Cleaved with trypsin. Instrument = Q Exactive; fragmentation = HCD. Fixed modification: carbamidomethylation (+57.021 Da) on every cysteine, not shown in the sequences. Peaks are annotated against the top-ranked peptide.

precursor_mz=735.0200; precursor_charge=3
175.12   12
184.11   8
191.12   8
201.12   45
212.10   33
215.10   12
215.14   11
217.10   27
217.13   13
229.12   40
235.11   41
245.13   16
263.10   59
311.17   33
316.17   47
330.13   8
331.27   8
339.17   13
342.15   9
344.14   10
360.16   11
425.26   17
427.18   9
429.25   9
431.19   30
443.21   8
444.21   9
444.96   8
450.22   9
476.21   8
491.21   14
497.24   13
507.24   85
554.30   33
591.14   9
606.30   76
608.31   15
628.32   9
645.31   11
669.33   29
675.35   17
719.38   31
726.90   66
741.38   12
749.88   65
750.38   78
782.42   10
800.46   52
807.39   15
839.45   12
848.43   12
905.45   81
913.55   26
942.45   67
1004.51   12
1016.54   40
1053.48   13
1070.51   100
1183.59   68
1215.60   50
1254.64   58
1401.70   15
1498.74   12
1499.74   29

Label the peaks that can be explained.
175.12 y1, 235.11 a2, 263.10 b2, 316.17 int. PFA, 344.14 int. DID, 360.16 int. DPF, 425.26 y3, 427.18 int. DVDP, 431.19 int. DPFA, 491.21 b4, 554.30 y4, 669.33 y5, 749.88 y12 2+, 750.38 y12 2+ 13C, 782.42 y6, 807.39 y13 2+, 942.45 y7, 1053.48 y8-NH3, 1070.51 y8, 1183.59 y9, 1254.64 y10, 1401.70 y11, 1498.74 y12

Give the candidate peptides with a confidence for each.
FDIDVDPFAIQCLDEHLR (confidence 90%)